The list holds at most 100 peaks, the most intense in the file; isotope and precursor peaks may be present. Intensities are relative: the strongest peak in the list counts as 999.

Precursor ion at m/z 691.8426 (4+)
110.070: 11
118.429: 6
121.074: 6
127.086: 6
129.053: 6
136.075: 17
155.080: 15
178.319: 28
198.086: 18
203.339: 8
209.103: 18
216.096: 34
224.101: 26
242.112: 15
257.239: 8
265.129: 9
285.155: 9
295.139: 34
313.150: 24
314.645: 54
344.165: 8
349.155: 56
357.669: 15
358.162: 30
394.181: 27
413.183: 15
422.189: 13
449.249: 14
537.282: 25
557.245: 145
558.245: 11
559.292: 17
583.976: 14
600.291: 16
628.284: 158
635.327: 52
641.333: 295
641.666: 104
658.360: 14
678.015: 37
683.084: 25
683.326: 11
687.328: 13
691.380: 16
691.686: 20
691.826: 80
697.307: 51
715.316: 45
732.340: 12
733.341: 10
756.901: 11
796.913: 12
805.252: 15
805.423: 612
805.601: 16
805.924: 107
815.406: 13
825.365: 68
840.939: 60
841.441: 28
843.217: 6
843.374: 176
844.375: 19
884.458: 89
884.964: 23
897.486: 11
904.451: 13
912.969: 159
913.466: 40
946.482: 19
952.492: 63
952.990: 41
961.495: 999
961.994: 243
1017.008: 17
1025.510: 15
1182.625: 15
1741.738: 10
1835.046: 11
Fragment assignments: {"559.292": "y4+", "658.360": "y5+ +V", "897.486": "y8+ +PAA", "449.249": "y8++", "1182.625": "y11+ +PTS", "756.901": "y14++ +SSR", "805.423": "y15++ +P", "537.282": "y15+++", "840.939": "y16++ +A", "884.458": "y17++ +S", "912.969": "y18++ +G", "961.495": "y19++ +P", "641.333": "y19+++", "209.103": "b2+ +HA", "394.181": "b5+ +AGG", "557.245": "b6+ +Y", "628.284": "b7+ +A", "314.645": "b7++", "715.316": "b8+ +S", "358.162": "b8++", "843.374": "b9+ +Q", "422.189": "b9++", "796.913": "y15-NH3++", "904.451": "y18-NH3++", "952.492": "y19-H2O++", "1017.008": "y20-NH3++", "697.307": "b8-H2O+", "349.155": "b8-H2O++", "825.365": "b9-H2O+", "413.183": "b9-H2O++", "600.291": "a7+", "127.086": "int(PG-CO)", "155.080": "int(PG)", "198.086": "int(SQ-H2O)", "216.096": "int(SQ)", "224.101": "int(PGS-H2O)", "242.112": "int(PGS)", "295.139": "int(SQP-H2O)", "313.150": "int(SQP)", "110.070": "immonium H", "136.075": "immonium Y", "558.245": "b6+ isotope", "641.666": "y19+++ isotope", "805.924": "y15++ isotope", "841.441": "y16++ isotope", "844.375": "b9+ isotope", "884.964": "y17++ isotope", "913.466": "y18++ isotope", "952.990": "y19-H2O++ isotope", "961.994": "y19++ isotope"}
Rank 1: HAAGGYASQPGSAPSSRPTSPAAVQQQR
Probability correct: 99%
Other candidates: none close
Mods: none; Chemical formula: C115H182N40O40; Monoisotopic mass: 2763.3437 Da; Mass error: -0.9 ppm; Matched intensity: 89%; Bonds covered: 15 of 27; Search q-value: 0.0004; Protein's organism: Rhodotorula toruloides; Measured neutral mass: 2763.341 Da; Order not fixed by the main ion series: H1-A2, A3-G5, S15-R17, P18-S20, P21-A23, Q25-R28

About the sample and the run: The study's record names Yarrowia lipolytica and Rhodotorula toruloides. Conditions of this sample: strain: IFO0880; material: cells; method: label-free data-dependent acquisition, Orbitrap Fusion Lumos. Peptides were generated by digestion with trypsin. Acquired with HCD fragmentation.